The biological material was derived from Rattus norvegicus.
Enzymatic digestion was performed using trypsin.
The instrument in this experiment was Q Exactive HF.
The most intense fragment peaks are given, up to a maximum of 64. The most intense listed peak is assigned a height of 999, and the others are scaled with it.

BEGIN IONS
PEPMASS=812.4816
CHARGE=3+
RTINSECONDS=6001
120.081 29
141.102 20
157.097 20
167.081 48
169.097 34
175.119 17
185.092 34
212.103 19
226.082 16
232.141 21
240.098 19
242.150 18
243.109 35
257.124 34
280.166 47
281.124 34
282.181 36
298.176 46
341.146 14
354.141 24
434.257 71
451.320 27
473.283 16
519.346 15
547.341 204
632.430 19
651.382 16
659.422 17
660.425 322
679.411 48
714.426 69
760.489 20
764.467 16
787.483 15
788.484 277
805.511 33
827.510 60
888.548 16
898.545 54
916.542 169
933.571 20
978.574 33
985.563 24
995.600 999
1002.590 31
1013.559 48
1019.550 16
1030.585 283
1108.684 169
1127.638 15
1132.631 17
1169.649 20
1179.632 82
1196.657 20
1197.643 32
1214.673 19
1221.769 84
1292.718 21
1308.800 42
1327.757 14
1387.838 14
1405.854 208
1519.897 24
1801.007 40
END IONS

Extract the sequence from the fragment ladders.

Converting the precursor at m/z 812.4816 (3+) to neutral mass gives 2434.423 Da.

y series, reading in from the C-terminus, initial value water plus a proton (19.018):
y1 175.119: +156.101 = R
y2 232.141: +57.022 = G
y4 473.283: +241.142 = a gap that could be L/I + Q
y6 714.426: +241.143 = a gap that could be L/I + Q
y7 827.510: +113.084 = L/I
y8 898.545: +71.035 = A
y9 995.600: +97.055 = P
y10 1108.684: +113.084 = L/I
y11 1221.769: +113.085 = L/I
y12 1308.800: +87.031 = S
y13 1405.854: +97.054 = P
y14 1519.897: +114.043 = N
From the last y ion to the whole peptide (MH+): 915.53 = a gap, left open

Here is the b series, read from the N-terminus and starting from a proton (1.007):
b1 434.257: +433.250 = a gap consistent with E, after taking off the terminal +304.21
b2 547.341: +113.084 = L/I
b3 660.425: +113.084 = L/I
b4 788.484: +128.059 = Q
b5 916.542: +128.058 = Q
b6 1030.585: +114.043 = N
b7 1127.638: +97.053 = P
b8 1214.673: +87.035 = S
b9 1327.757: +113.084 = L/I

What the steps support is [433.250]LLQQNPSLLPAL[241.143][241.142]GR; they leave the rest open. Any L could be I.

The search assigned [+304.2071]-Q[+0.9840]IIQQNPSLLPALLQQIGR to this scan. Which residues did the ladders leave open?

[+304.2071]-Q[+0.9840] accounts for the 433.250 gap (calc. 433.250).
LQ accounts for the 241.143 gap (calc. 241.143).
QI accounts for the 241.142 gap (calc. 241.143).
The peptide's calculated mass is 2434.423 Da.

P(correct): 0.99
Matched peaks:
ion	m/z
y9	995.600
b3	660.425
b6	1030.585
b4	788.484
y13	1405.854
b2	547.341
b5	916.542
y10	1108.684
y11	1221.769
b1	434.257
y6	714.426
y7	827.510
y8	898.545
b6-NH3	1013.559
internal PS-H2O	167.081
internal PSL-H2O	280.166
internal PSL	298.176
y12	1308.800
internal LPA	282.181
internal QN	243.109
internal PS	185.092
internal QQ	257.124
internal PA	169.097
y9-NH3	978.574
b8-NH3	1197.643
a6	1002.590
y14	1519.897
y2	232.141
a4	760.489
internal PS-CO	157.097
internal PA-CO	141.102
b8-H2O	1196.657
b8	1214.673
a3	632.430
internal NP	212.103
internal IQ	242.150
y1	175.119
internal PALLQQ	651.382
a5	888.548
y4	473.283
b7	1127.638
a2	519.346
y13-H2O	1387.838
b9	1327.757